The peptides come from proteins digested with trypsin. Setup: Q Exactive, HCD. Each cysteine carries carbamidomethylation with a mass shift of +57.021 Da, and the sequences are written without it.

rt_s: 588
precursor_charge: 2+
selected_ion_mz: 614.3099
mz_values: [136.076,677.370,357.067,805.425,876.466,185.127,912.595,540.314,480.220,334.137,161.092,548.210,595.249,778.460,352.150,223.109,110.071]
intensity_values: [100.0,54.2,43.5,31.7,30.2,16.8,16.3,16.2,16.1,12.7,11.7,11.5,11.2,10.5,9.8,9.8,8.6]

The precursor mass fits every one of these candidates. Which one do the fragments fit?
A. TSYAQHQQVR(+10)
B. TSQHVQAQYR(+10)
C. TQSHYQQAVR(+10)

A, which is TSYAQHQQVR(+10).

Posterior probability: 99%
Ions assigned:
y1+ +R(+10): 185.127
y4+ +QQV: 540.314
y5+ +H: 677.370
y6+ +Q: 805.425
y7+ +A: 876.466
b3+ +TSY: 352.150
b3-H2O+: 334.137
a2+: 161.092
immonium H: 110.071
immonium Y: 136.076